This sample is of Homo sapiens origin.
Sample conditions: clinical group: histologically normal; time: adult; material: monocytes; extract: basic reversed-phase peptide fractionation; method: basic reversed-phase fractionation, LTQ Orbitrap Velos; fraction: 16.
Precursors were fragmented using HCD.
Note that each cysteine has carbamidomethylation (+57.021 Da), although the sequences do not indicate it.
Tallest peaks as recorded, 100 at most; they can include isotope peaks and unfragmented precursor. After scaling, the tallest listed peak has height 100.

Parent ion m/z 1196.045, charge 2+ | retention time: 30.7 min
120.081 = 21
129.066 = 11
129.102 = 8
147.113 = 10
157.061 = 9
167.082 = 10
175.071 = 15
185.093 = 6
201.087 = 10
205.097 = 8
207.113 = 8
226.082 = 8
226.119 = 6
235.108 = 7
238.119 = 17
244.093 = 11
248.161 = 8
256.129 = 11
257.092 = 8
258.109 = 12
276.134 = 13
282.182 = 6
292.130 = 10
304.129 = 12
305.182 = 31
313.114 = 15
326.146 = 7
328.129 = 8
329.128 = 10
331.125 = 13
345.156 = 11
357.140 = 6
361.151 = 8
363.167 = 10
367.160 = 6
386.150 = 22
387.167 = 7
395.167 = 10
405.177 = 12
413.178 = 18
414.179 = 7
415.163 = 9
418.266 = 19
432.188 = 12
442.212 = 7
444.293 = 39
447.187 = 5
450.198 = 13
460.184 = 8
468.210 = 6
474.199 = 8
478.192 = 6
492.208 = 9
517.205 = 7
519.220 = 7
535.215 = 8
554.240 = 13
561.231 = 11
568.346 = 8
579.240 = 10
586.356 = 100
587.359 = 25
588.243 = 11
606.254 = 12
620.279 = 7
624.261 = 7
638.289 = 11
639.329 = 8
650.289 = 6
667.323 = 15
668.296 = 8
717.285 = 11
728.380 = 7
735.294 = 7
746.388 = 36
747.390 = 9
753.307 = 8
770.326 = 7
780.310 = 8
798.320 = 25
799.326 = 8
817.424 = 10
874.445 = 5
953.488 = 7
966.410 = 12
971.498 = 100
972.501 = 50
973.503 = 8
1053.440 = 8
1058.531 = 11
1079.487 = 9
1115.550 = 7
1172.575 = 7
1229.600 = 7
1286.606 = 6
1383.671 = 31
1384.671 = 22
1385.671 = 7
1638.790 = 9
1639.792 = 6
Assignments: y1 +K = 147.113, y2 +T = 248.161, y3 +G = 305.182, y4 +L = 418.266, y6 +PA = 586.356, y7 +C = 746.388, y8 +A = 817.424, y9 +G = 874.445, y10 +P = 971.498, y11 +S = 1058.531, y12 +G = 1115.550, y13 +G = 1172.575, y14 +G = 1229.600, y15 +G = 1286.606, y16 +P = 1383.671, y19 +PSA = 1638.790, b2 +SS = 175.071, b7 = 624.261, b8 +E = 753.307, y1-H2O = 129.102, y6-H2O = 568.346, y7-H2O = 728.380, y10-H2O = 953.488, b2-H2O = 157.061, b3-H2O = 244.093, b4-H2O = 331.125, b5-H2O = 478.192, b6-H2O = 535.215, b7-H2O = 606.254, b8-H2O = 735.294, int. GA = 129.066, int. PS-H2O = 167.082, int. PS = 185.093, int. AE = 201.087, int. FG = 205.097, int. SF-CO = 207.113, int. APG = 226.119, int. SF = 235.108, int. PSA-H2O = 238.119, int. PSA = 256.129, int. GAE = 258.109, int. FGA = 276.134, int. PAL = 282.182, int. SFG = 292.130, int. PGGGG = 326.146, int. ACP = 329.128, int. SFGA = 363.167, int. PGAC = 386.150, int. FGAE = 405.177, int. PGGGGS = 413.178, int. CPAL = 442.212, int. PGACPA = 554.240, Imm-F = 120.081, int. PGGGGS+i = 414.179, y6+i = 587.359, y7+i = 747.390, y10+i = 972.501, y10+2i = 973.503, y16+i = 1384.671, y16+2i = 1385.671, y19+i = 1639.792
Matches:
#1 SSSSFGAEPSAPGGGGSPGACPALGTK | very high, 99%
PTMs: only the fixed ones | Formula: C99H155N29O38S | Monoisotopic mass: 2390.0809 Da | Share of listed intensity explained: 70% | From protein: Reticulon-3 (RTN3, O95197) | Protein positions: 14-40 | Protein's organism: Homo sapiens | Observed mass: 2390.075 Da